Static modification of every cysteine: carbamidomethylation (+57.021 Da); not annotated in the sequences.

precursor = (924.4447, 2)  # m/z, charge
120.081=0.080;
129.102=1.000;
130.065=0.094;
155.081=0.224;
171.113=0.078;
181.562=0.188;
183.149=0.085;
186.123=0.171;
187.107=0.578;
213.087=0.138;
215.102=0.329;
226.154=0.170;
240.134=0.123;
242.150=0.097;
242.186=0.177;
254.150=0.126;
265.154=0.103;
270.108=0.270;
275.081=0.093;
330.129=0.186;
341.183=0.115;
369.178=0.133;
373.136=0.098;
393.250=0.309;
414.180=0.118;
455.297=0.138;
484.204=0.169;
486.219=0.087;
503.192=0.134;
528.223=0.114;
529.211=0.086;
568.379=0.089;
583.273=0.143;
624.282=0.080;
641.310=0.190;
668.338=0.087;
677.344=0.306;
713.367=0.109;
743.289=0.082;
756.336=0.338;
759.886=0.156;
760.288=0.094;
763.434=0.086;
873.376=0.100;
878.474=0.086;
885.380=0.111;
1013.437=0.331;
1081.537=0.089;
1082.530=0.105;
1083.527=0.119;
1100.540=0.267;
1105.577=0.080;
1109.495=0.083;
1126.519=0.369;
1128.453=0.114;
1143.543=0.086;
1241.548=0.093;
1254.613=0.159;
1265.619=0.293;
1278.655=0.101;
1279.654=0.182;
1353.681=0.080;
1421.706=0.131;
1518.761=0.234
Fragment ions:
ion	m/z
y2	265.154
y3	393.250
y6	763.434
y9	1105.577
y10	1265.619
y12	1421.706
y13	1518.761
y13 2+	759.886
b2	215.102
b3	330.129
b5	484.204
b6	583.273
a2	187.107
int. PGV	254.150
int. DPG	270.108
int. VDPG	369.178
int. DEQ	373.136
int. PGVC	414.180
int. LDEQ	486.219
int. CNLD	503.192
int. PGVCN	528.223
int. PGVCNL	641.310
imm F	120.081
First choice: DVDPGVCNLDEQLKVF
Confidence: confident
Close rivals: none found
Formula: C80H126N20O28S; Monoisotopic mass: 1846.8771 Da; Precursor error: -1.2 ppm; Cleavages seen: 9 of 15; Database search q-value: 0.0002; From protein: Microtubule-associated protein 1S (MAP1S, Q66K74); Position in protein: 45-60; Protein's organism: Homo sapiens; Neutral mass: 1846.875 Da

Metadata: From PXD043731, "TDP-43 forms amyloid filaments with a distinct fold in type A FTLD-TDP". Source species: Homo sapiens. Protease for the digest: chymotrypsin. The spectra come from Orbitrap Eclipse, and fragmentation was by HCD.